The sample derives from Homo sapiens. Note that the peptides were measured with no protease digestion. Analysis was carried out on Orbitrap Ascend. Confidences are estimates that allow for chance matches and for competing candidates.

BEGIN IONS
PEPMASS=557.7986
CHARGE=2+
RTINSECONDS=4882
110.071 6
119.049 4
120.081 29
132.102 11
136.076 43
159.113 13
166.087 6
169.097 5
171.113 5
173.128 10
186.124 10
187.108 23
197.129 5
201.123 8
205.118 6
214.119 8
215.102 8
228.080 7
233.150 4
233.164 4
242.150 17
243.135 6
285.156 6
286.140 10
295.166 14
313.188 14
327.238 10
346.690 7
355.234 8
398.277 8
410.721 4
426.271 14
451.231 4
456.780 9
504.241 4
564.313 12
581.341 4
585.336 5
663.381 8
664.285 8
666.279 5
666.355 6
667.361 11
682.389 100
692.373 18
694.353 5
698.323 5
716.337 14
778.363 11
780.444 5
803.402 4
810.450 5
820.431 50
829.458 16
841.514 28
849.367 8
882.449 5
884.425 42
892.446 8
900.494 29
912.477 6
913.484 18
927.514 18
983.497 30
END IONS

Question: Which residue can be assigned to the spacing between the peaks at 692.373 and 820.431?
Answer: Observed 128.058, residue mass 128.059, matched to glutamine (Q).

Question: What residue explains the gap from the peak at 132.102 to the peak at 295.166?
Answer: They sit 163.064 apart, and that matches tyrosine (Y) (residue mass 163.063).

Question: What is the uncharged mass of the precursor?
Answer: By the relation M = (m/z − 1.00728) × 2, M is 1113.583 Da.

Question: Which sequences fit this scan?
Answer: LHAELQQYL
Estimated confidence: very high

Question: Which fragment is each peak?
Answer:
110.071 imm(H)
132.102 y1
136.076 imm(Y)
295.166 y2
346.690 b6++
410.721 b7++
451.231 b4
564.313 b5
692.373 b6
803.402 b7-NH3
820.431 b7
983.497 b8